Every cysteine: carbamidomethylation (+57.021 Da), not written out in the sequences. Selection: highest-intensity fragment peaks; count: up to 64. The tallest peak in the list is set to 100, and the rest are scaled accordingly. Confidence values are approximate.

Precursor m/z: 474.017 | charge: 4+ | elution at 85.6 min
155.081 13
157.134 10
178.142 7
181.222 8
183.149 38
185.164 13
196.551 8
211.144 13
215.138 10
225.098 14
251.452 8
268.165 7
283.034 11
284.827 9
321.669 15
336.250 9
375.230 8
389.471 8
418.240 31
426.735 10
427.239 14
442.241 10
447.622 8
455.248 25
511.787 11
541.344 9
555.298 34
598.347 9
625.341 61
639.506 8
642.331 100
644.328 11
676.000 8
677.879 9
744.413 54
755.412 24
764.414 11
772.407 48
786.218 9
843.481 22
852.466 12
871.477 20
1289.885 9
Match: RPLGGSGFVLGPISHSGVR
Assignment confidence: 0.99
Chemical formula: C84H137N27O23
Explained intensity: 74%
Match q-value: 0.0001
Protein: LRAT domain-containing protein (A0A671YCG6)
Neutral mass: 1892.039 Da
Peak labels:
- 642.331: y6
- 625.341: b7
- 744.413: a8
- 772.407: b8
- 183.149: int(PL-CO)
- 555.298: y5
- 418.240: y4
- 455.248: y9 2+
- 755.412: y7
- 843.481: a9
- 871.477: b9
- 321.669: y6 2+
- 225.098: int(SH)
- 427.239: b9-H2O 2+
- 155.081: int(GP)
- 211.144: int(PL)
- 852.466: y8
- 511.787: y10 2+
- 426.735: y8 2+
- 284.827: y8 3+
- 268.165: int(PLG)

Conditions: Organism: Sparus aurata. The sample: material: liver; trial: net handling; time: 45 days. Digestion enzyme: trypsin. Data were collected on Q Exactive.